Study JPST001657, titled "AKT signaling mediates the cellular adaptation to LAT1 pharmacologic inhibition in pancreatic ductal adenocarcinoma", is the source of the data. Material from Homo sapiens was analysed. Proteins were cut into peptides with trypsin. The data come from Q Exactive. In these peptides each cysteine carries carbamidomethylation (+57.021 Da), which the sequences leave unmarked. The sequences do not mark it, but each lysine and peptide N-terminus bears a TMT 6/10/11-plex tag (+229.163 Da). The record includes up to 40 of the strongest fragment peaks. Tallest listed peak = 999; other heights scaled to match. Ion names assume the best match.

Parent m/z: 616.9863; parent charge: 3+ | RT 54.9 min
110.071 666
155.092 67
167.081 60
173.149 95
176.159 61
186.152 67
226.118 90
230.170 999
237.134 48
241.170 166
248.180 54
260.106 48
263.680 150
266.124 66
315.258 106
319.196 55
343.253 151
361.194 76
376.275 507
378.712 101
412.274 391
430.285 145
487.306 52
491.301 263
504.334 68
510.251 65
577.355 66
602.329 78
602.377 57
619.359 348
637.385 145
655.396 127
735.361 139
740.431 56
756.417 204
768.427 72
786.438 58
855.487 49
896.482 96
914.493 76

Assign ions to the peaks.
110.071 -> immonium H; 226.118 -> PQ internal; 230.170 -> tag ion; 237.134 -> VH internal; 260.106 -> QM internal; 266.124 -> HQ internal; 315.258 -> a1; 343.253 -> b1; 376.275 -> y1; 378.712 -> y4 2+; 412.274 -> b2-H3PO4; 491.301 -> y2; 510.251 -> b2; 602.329 -> y3-NH3; 619.359 -> y3; 637.385 -> b4-H3PO4; 735.361 -> b4; 756.417 -> y4; 768.427 -> b5-H3PO4; 855.487 -> y5; 896.482 -> b6-H3PO4

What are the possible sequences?
LS[Phospho]PQMQVHQDK
Confidence in the match: 0.99

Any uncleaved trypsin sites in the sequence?
The peptide contains none.

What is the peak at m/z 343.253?
Assignment for m/z 343.253: b1, i.e. the first residue (L), charge 1+.

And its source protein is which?
Nucleosome-remodeling factor subunit BPTF (BPTF, Q12830), residues 2369 to 2379.